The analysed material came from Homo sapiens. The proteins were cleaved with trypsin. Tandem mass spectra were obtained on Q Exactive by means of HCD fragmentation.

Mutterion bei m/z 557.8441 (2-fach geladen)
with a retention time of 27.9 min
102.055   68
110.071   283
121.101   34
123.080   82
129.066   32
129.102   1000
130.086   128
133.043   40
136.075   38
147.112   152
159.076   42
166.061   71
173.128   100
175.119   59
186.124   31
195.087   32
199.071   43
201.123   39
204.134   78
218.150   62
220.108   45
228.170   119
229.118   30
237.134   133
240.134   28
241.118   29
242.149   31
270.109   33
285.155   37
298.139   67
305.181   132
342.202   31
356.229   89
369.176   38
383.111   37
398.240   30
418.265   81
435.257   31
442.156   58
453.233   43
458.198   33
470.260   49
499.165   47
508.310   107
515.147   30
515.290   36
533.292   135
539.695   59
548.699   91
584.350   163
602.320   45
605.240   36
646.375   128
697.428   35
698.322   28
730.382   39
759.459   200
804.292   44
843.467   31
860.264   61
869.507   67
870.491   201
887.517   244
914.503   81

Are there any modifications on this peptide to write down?
Negative.

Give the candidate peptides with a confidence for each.
VKQLIDITGK (0.99)

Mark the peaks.
y1-H2O+: 129.10
y1-NH3+: 130.09
y1+: 147.11
y2-H2O+: 186.12
y2+: 204.13
b2+: 228.17
y3+: 305.18
int(LID): 342.20
b3+: 356.23
y4+: 418.27
y8-H2O++: 435.26
int(QLID): 470.26
y9++: 508.31
y5+: 533.29
y6+: 646.38
b6+: 697.43
y7+: 759.46
y8-H2O+: 869.51
y8-NH3+: 870.49
y8+: 887.52

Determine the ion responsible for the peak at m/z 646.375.
m/z: 646.375 | Ion: y6+ | Description: the last 6 residues (IDITGK), charge 1+

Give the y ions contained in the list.
y1, y2, y3, y4, y5, y6, y7, y8 and y9.

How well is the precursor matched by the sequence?
Theoretical m/z 557.8452; mass error -1.9 ppm.

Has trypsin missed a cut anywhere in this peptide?
1, after K2.